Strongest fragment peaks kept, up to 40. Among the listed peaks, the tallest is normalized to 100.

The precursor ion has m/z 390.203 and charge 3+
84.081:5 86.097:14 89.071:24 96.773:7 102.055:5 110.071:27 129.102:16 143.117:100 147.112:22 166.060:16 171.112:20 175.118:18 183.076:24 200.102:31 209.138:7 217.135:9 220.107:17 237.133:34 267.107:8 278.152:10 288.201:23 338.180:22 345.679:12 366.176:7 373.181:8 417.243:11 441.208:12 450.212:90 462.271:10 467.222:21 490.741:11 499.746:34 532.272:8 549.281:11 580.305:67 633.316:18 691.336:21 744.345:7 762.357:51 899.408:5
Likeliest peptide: AVVHETDELR
Conf.: 99%
Modifications: none | Share of listed intensity explained: 61% | Bonds covered: 9 of 9 | Order not fixed by the main ion series: none
Fragment assignments: Imm-L/I at 86.10, Imm-E at 102.06, Imm-H at 110.07, a2+ at 143.12, b2+ at 171.11, y1+ at 175.12, int VH-CO at 209.14, int VH at 237.13, int HE at 267.11, y2+ at 288.20, int VHE at 366.18, y3+ at 417.24, y7++ at 450.21, int VHET at 467.22, y8-H2O++ at 490.74, y8++ at 499.75, y4+ at 532.27, y9++ at 549.28, y5+ at 633.32, y6-H2O+ at 744.35, y6+ at 762.36

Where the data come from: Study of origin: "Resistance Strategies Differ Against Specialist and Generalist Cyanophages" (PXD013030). Sample details: organism: Synechococcus; treatment: cyanophage infection. Protease for the digest: trypsin. Fragmentation by HCD; spectra measured on Q Exactive.